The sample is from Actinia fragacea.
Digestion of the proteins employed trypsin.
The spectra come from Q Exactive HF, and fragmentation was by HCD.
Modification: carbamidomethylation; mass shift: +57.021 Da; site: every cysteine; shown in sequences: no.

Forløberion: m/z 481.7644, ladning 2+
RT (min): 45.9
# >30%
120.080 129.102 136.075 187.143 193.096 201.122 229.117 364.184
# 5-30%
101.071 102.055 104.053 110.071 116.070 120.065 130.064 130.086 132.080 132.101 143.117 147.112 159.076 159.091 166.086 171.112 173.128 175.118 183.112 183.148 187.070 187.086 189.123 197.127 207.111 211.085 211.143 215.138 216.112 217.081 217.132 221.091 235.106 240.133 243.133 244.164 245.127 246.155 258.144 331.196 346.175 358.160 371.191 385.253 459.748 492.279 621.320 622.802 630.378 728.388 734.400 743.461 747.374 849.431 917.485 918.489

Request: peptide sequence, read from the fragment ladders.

The precursor ion (m/z 481.7644, charge 2+) has a neutral mass of 961.514 Da.

y ladder, read from the C-terminal end, beginning with water plus a proton (19.018):
y1 120.065: +101.047 = T
y3 364.184: +244.119 = a gap that could be F + P, or L/I + M
y4 492.279: +128.095 = K
y5 621.320: +129.041 = E
y6 734.400: +113.080 = L/I
y7 849.431: +115.031 = D
From the last y ion to the intact peptide (MH+): 113.09 = L/I

From these steps alone: LDLEK{244.119}T. Any L could be I.

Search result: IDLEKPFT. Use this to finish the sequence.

PF accounts for the 244.119 gap (calc. 244.121).
The whole peptide comes to 961.512 Da, against 961.514 measured.

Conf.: firm, 99%
Assignments: {"102.055": "y1-H2O", "120.065": "y1", "120.080": "imm F", "201.122": "a2", "229.117": "b2", "346.175": "y3-H2O", "358.160": "DLE internal", "364.184": "y3", "492.279": "y4", "621.320": "y5", "734.400": "y6", "849.431": "y7"}